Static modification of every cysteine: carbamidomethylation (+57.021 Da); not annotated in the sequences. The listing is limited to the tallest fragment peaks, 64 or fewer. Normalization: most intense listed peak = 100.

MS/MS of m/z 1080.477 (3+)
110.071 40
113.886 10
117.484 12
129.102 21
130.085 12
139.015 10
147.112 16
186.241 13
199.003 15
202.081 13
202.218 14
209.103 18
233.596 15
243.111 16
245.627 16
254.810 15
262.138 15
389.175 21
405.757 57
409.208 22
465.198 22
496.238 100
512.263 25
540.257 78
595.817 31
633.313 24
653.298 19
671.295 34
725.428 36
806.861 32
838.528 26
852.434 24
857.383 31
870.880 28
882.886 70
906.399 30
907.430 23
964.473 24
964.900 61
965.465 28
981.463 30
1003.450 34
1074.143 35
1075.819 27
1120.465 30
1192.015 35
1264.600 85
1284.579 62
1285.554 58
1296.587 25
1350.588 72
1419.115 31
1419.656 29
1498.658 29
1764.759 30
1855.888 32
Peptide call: MTVAHMWFDNQIHEADTTENQSGVSFDK with an M+1 precursor
Probability: 90%
Theoretical neutral mass: 3237.4132 Da | Share of listed intensity explained: 49% | Backbone bonds with an ion: 12 of 27 | Protein match: Sodium/potassium-transporting ATPase subunit alpha-1 (ATP1A1, P05023) | Species: Homo sapiens | Stretches of unproven order: M1-H5, F8-N10, Q11-I12, H13-E14, D16-E19, N20-V24
Fragment annotation:
496.238: y4
540.257: b5
882.886: y16(2+)
1284.579: y22(2+)
1285.554: b22-NH3(2+)
110.071: imm. H
1074.143: parent-H2O(3+)
671.295: b6
1003.450: y18(2+)
857.383: b7
1120.465: b19-H2O(2+)
981.463: y9
1764.759: y16
906.399: b15(2+)
1498.658: y14
870.880: b14(2+)
512.263: a5
409.208: y3
129.102: y1-H2O
653.298: b6-H2O
209.103: internal-AH
147.112: y1
262.138: y2
130.085: y1-NH3

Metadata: This sample is of Homo sapiens origin. Protein digestion was performed with trypsin. Fragmentation method: HCD.